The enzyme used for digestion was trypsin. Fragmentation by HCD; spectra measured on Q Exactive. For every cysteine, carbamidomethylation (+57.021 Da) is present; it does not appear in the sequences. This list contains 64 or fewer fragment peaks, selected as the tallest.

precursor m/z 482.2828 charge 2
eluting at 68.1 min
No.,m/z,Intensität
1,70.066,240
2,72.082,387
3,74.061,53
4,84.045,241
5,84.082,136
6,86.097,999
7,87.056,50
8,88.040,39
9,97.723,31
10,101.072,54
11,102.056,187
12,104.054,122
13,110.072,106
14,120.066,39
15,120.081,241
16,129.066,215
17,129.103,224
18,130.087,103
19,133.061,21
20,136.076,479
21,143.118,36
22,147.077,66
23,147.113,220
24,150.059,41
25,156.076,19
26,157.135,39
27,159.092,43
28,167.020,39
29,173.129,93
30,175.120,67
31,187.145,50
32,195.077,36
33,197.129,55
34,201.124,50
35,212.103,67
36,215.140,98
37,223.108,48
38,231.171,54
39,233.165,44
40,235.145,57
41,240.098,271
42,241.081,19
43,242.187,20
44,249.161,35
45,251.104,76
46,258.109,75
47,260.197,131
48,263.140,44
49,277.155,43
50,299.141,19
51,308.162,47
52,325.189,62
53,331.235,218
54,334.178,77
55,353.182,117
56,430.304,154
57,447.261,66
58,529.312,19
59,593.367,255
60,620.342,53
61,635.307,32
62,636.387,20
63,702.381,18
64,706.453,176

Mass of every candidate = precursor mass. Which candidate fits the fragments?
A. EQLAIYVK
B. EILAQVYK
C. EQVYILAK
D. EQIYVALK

EQIYVALK, listed as D. For the b and y ions, the match counts are 4 for A, 1 for B, 4 for C and 7 for D.

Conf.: high
Annotation: 86.10 (imm(L/I)), 136.08 (imm(Y)), 72.08 (imm(V)), 240.10 (b2-H2O), 593.37 (y5), 84.05 (imm(E-H2O)), 129.10 (y1-H2O), 147.11 (y1), 331.24 (y3), 102.06 (a1), 706.45 (y6), 430.30 (y4), 84.08 (imm(K-NH3)), 260.20 (y2), 353.18 (b3-H2O), 130.09 (y1-NH3), 334.18 (int(YVA)), 258.11 (b2), 447.26 (int(IYVA)), 235.15 (int(YV-CO)), 101.07 (imm(Q)), 263.14 (int(YV)), 277.16 (int(IY)), 249.16 (int(IY-CO)), 242.19 (y2-H2O), 241.08 (b2-NH3)